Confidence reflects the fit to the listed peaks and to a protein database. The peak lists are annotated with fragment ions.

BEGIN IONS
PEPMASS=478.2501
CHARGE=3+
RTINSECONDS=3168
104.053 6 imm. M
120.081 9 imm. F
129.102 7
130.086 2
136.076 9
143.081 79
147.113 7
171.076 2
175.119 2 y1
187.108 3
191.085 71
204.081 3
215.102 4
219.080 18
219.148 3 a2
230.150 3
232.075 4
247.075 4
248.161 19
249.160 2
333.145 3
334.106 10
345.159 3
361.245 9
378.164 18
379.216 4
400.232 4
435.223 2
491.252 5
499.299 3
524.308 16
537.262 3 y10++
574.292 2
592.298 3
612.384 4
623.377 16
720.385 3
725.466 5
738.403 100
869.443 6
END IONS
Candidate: VFITGSNAHMLSR, 0.60
Likely interfering peptide: SMDVYITK, 2+, precursor 478.74. Ions: y1 147.113, b2 219.080, y2 248.161, b3 334.106, y3 361.245, y4 524.308, y5 623.377, y6 738.403, y7 869.443

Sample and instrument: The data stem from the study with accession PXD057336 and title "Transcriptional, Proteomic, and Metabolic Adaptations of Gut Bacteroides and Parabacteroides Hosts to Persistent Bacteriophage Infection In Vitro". The sample was digested using trypsin. Measured on Orbitrap Exploris 480 (HCD).